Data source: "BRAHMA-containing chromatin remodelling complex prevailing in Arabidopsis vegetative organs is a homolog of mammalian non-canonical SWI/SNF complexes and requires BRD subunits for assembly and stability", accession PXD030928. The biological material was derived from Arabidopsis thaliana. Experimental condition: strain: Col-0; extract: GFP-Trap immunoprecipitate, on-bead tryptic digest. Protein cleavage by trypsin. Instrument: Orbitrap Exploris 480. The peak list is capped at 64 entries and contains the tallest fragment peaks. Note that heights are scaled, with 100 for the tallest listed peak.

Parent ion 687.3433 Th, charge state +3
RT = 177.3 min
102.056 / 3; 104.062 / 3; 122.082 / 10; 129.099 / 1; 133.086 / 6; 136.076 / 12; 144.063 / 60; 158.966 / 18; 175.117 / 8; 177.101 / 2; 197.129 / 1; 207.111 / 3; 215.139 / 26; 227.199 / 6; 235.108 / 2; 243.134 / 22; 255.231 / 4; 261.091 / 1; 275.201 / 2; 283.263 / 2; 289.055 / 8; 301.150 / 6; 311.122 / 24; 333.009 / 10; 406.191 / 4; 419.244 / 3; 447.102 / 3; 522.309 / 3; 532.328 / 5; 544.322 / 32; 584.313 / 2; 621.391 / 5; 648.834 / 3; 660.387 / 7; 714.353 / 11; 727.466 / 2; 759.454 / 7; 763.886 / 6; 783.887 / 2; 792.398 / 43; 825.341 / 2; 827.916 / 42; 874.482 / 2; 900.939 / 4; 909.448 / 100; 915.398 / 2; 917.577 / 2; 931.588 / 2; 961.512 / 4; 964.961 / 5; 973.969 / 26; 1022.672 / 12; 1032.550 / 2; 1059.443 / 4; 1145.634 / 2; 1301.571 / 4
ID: LEYAGVMELASDVQLMLR and a sodium ion in place of a proton (+21.982 Da), position not fixed by the fragments
Chance of being right: 0.90
Next best: n/a
Peak labels: 102.056 (immonium E), 136.076 (immonium Y), 175.117 (y1), 207.111 (int(YA-CO)), 215.139 (a2), 235.108 (int(YA)), 243.134 (b2), 419.244 (y3), 532.328 (y4), 648.834 (y11 2+), 660.387 (y5), 714.353 (y12 2+), 759.454 (y6), 763.886 (y13 2+), 783.887 (y14-NH3 2+), 792.398 (y14 2+), 827.916 (y15 2+), 874.482 (y7), 900.939 (y16-NH3 2+), 909.448 (y16 2+), 961.512 (y8), 964.961 (y17-H2O 2+), 973.969 (y17 2+), 1032.550 (y9), 1145.634 (y10), 1301.571 (b12)